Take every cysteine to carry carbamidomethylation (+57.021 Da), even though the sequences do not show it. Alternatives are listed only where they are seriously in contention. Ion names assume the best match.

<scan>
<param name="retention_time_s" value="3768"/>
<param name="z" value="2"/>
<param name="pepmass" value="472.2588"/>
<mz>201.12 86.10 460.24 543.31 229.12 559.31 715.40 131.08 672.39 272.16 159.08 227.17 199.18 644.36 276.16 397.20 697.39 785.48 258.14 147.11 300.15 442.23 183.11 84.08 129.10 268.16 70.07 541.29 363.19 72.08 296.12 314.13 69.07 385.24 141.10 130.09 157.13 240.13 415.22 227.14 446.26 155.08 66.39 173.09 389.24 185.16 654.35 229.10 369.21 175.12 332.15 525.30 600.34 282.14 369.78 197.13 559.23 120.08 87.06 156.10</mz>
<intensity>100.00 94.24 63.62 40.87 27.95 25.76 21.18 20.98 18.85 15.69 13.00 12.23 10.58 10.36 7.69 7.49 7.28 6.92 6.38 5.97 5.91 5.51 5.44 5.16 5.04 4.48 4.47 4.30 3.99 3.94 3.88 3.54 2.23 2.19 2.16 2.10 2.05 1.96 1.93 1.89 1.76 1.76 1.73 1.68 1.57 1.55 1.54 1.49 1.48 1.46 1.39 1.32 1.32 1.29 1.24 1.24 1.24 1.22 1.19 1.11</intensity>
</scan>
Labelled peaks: y(1) 147.11, y(2) 276.16, y(3) 389.24, y(4) 446.26, y(5) 543.31, y(5)++ 272.16, y(6) 644.36, y(7) 715.40, b(2) 229.12, b(3) 300.15, y(1)-H2O 129.10, y(1)-NH3 130.09, y(2)-H2O 258.14, y(5)-H2O 525.30, y(7)-H2O 697.39, b(3)-H2O 282.14, a(2) 201.12, internal-PG 155.08, internal-AT 173.09, internal-PGL 268.16, internal-TPGL 369.21, internal-PGLE 397.20, P immonium 70.07, K-NH3 immonium 84.08, L/I immonium 86.10
Assignment: DLATPGLEK [secure]
Modified residues: none | Calculated mass: 942.5022 Da | Precursor error: +0.9 ppm | Share of listed intensity explained: 62% | Cleavages seen: 7 of 8 | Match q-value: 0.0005 | Neutral mass: 942.503 Da | Order taken from the database: D1-L2
Likely co-fragmented peptide: SAILVPSEK, 2+, precursor 472.28. Ions: b(2) 159.08, y(3) 363.19, b(4) 385.24, y(4) 460.24, y(5) 559.31, y(6) 672.39, y(7) 785.48

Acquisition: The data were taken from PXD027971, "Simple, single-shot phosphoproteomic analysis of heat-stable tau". The study covers Macaca mulatta and Rattus norvegicus. The sample: material: dorsolateral prefrontal cortex; time: 19.5 years of age; age group: aged, low tau phosphorylation; extract: heat-stable fraction, total lysate (unenriched). Digestion: trypsin. These spectra were measured on Q Exactive.